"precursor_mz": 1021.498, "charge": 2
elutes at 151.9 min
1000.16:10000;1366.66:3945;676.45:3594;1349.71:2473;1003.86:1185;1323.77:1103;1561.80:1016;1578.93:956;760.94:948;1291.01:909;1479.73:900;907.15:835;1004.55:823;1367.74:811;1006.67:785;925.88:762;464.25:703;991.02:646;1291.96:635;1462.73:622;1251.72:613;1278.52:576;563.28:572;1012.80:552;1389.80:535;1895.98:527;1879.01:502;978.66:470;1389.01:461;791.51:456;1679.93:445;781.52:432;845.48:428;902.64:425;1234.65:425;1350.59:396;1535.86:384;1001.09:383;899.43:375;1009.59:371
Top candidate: [+43.0058]-WYEMSIRIEDIVTSEK
Estimated confidence: 0.85
Modified residues: carbamylation on the N-terminus
Monoisotopic mass: 2040.9826 Da
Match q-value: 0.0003
Organism: Bacillus subtilis
Precursor neutral mass: 2040.981 Da
Order not fixed by the main ion series: Y2-E3, S5-R7, I8-E9, S14-E15
Ions assigned:
y4 464.25
y5 563.28
y6 676.45
y7 791.51
y12 1389.80
y13++ 760.94
y15++ 907.15
b7 1009.59
b9 1251.72
b10 1366.66
b11 1479.73
b12 1578.93
b13 1679.93
b15 1895.98
b9-NH3 1234.65
b10-NH3 1349.71
b11-NH3 1462.73
b12-NH3 1561.80
b15-NH3 1879.01
b10-NH3 iso1 1350.59
b10 iso1 1367.74

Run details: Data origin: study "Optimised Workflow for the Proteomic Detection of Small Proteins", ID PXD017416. The biological material was derived from Bacillus subtilis subsp. subtilis str. 168. The peptides result from digestion with trypsin. Fragmentation | CID. MS2 resolution: low (0.5 m/z tolerance).